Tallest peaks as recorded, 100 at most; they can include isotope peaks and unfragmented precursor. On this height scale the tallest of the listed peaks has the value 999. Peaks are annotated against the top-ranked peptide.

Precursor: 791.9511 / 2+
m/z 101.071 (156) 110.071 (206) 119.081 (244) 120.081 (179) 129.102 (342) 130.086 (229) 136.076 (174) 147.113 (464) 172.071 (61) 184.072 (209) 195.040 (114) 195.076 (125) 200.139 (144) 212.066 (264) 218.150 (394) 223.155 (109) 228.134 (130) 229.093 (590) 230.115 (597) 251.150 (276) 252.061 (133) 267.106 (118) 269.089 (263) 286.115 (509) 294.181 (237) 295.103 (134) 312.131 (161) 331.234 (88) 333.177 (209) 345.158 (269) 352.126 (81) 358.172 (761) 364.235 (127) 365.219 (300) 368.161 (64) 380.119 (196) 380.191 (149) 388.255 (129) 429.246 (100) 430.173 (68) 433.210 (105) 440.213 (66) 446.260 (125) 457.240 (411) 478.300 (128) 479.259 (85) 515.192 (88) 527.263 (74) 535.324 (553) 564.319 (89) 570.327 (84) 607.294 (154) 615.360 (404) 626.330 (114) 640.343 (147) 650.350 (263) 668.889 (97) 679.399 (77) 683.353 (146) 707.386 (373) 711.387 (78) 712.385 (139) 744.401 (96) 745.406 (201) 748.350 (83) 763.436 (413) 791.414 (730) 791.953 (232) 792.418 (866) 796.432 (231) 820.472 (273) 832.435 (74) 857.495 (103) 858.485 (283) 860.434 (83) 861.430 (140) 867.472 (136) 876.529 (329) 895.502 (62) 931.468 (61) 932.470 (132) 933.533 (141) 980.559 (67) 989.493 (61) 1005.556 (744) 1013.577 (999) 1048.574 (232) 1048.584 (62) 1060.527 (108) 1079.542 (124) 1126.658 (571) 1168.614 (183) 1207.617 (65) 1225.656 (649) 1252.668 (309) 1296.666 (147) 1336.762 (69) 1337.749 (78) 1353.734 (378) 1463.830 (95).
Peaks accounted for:
| m/z | ion |
|---|---|
| 147.113 | y1 |
| 218.150 | y2 |
| 331.234 | y3 |
| 388.255 | y4 |
| 535.324 | y5 |
| 650.350 | y6 |
| 763.436 | y7 |
| 1013.577 | y9 |
| 1126.658 | y10 |
| 230.115 | b2 |
| 358.172 | b3 |
| 457.240 | b4 |
| 570.327 | b5 |
| 707.386 | b6 |
| 820.472 | b7 |
| 1048.574 | b9 |
| 1252.668 | b11 |
| 129.102 | y1-H2O |
| 130.086 | y1-NH3 |
| 200.139 | y2-H2O |
| 1336.762 | y12-NH3 |
| 668.889 | y12-NH3++ |
| 1463.830 | y13-H2O |
| 440.213 | b4-NH3 |
| 429.246 | a4 |
| 791.953 | p++ |
| 364.235 | int(IHI) |
| 433.210 | int(IDFG) |
| 479.259 | int(HIID) |
| 101.071 | imm. Q |
| 110.071 | imm. H |
| 120.081 | imm. F |
Assignment: TQQVIHIIDFGLAK [almost certain, 99%]
PTMs: none | Elemental formula: C73H119N19O20 | Calculated mass: 1581.8879 Da | Matched intensity: 41% | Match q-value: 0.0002 | Neutral mass: 1581.888 Da | Order not fixed by the main ion series: T1-Q2
Probably mixed in: NNGAGYFLEHLAFK (2+, m/z 790.90): b2 229.093, b3 286.115, y2 294.181, y3 365.219, y4 478.300, y5 615.360, y6 744.401

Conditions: Peptides were generated by digestion with trypsin. Spectrometer: Orbitrap Fusion Lumos.